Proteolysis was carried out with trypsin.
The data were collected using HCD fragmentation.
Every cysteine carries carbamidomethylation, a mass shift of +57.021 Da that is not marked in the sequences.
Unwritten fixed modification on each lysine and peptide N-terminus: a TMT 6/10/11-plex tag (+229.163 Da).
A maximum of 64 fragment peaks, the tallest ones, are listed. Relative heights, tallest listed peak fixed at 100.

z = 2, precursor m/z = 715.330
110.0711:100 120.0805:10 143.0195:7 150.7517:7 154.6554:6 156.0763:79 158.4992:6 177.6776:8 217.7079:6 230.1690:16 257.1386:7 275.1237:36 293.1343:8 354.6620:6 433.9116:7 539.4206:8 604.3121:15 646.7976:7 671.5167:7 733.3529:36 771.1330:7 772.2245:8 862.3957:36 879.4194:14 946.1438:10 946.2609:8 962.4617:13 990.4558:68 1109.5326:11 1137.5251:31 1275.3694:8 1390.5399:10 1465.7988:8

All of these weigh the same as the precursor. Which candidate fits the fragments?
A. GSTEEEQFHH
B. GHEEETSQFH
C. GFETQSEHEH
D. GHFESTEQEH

Selected: A, GSTEEEQFHH. b and y ions that find a matching peak: 7 for A, 1 for B, 1 for C and 1 for D.

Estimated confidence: 99%
Ions assigned: 156.08 [y1], 293.13 [y2], 604.31 [b4], 733.35 [b5], 862.40 [b6], 990.46 [b7], 1137.53 [b8], 275.12 [y2-H2O], 962.46 [a7], 1109.53 [a8], 110.07 [imm H], 120.08 [imm F], 230.17 [whole tag]